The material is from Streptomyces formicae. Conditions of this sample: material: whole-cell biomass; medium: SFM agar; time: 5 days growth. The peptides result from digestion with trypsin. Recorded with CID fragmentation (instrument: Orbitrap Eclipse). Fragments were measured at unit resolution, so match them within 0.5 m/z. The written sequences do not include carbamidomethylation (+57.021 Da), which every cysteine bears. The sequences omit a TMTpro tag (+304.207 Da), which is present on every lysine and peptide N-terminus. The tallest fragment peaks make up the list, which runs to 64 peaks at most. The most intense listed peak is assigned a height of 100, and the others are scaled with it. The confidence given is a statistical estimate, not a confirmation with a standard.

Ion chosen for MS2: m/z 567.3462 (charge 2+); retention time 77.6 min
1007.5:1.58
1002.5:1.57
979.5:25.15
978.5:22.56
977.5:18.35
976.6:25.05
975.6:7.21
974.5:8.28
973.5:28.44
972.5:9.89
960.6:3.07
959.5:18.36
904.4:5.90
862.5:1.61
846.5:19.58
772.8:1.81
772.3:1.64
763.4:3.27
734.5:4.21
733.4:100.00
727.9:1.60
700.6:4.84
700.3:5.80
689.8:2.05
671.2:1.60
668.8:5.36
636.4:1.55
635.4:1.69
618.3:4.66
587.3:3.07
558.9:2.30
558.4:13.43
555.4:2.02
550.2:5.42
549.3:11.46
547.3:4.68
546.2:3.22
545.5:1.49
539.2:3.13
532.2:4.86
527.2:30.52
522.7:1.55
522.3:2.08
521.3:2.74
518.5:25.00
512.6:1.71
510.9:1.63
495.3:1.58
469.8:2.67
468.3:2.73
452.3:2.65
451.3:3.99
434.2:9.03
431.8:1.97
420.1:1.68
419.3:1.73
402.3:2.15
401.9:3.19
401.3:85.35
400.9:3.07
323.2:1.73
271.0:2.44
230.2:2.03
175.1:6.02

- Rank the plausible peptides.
  ELADILR - 99%

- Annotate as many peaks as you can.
  b4 733.4, y3 401.3, b5 846.5, b6 959.5, prec-H2O++ 558.4, b1 434.2, y1 175.1, b2 547.3, b3 618.3, b4 M+1 734.5, y5 587.3, b6 M+1 960.6

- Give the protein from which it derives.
  ATPase component NikO of energizing module of nickel ECF transporter (KY5_3362c, A0A291Q9A6), residues 187 to 193 (not unique: other genes encoding it, 1).

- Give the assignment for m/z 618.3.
  m/z 618.3: b3, the first 3 residues (ELA), charge 1+.